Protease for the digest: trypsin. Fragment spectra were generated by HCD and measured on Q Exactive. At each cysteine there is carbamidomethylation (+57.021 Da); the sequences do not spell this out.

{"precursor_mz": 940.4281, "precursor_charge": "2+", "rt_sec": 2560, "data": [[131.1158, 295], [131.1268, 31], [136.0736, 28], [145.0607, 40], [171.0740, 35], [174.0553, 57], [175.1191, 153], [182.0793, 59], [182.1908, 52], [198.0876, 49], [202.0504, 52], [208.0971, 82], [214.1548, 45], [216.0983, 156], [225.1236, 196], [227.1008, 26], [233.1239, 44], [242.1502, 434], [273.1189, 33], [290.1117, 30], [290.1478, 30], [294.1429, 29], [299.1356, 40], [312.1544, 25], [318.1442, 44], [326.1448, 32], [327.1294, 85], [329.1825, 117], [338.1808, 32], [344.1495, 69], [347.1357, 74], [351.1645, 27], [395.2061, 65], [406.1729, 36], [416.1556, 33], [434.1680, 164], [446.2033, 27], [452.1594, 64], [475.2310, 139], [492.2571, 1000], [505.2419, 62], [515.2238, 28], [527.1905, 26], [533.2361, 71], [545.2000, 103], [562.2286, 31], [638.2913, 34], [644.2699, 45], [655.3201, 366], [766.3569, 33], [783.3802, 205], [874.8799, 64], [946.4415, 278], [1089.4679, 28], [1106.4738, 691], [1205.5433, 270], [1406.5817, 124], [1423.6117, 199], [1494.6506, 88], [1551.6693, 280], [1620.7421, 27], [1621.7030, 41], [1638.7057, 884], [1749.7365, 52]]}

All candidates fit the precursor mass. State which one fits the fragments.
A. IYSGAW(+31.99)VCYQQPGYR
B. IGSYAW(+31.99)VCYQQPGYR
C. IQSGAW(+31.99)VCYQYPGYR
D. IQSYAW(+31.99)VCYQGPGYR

IQSGAW(+31.99)VCYQYPGYR, candidate C. b and y ions with a match: 4 for A, 4 for B, 15 for C and 8 for D.

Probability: 0.90
What each peak is: [(175.12, "y1"), (338.18, "y2"), (395.21, "y3"), (492.26, "y4"), (655.32, "y5"), (783.38, "y6"), (946.44, "y7"), (1106.47, "y8"), (1205.54, "y9"), (1423.61, "y10"), (1494.65, "y11"), (1551.67, "y12"), (1638.71, "y13"), (242.15, "b2"), (329.18, "b3"), (475.23, "y4-17"), (638.29, "y5-17"), (766.36, "y6-17"), (1406.58, "y10-17"), (1749.74, "y14-17"), (874.88, "y14-18^2"), (225.12, "b2-17"), (312.15, "b3-17"), (214.15, "a2"), (145.06, "internal-SG"), (198.09, "internal-QS-18"), (216.10, "internal-QS"), (273.12, "internal-QSG"), (290.11, "internal-AW(+31.99)"), (290.15, "internal-W(+31.99)V-28"), (318.14, "internal-W(+31.99)V"), (347.14, "internal-GAW(+31.99)"), (434.17, "internal-SGAW(+31.99)"), (446.20, "internal-GAW(+31.99)V"), (452.16, "internal-CYQ"), (136.07, "immonium Y")]